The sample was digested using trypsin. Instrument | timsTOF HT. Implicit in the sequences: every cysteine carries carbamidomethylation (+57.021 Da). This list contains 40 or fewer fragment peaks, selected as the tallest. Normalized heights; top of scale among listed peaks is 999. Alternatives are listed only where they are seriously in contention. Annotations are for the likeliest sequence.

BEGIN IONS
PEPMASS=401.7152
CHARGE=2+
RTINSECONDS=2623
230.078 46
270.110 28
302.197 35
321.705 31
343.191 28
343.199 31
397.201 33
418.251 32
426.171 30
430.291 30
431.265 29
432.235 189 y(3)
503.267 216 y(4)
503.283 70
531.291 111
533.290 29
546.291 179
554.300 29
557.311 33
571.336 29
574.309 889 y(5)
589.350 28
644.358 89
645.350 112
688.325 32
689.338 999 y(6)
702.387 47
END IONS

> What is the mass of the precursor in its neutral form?
Result 801.416 Da; calc: (m/z − 1.00728) × 2.

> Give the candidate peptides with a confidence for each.
LDAAWAR
Reliability: good

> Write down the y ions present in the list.
y3, y4, y5 and y6.

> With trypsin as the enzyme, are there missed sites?
None.

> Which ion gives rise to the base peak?
m/z 689.338 is labelled y(6), which refers to the last 6 residues (DAAWAR), charge 1+.

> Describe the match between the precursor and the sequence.
The calculated m/z comes out at 401.7139, for an error of +3.1 ppm.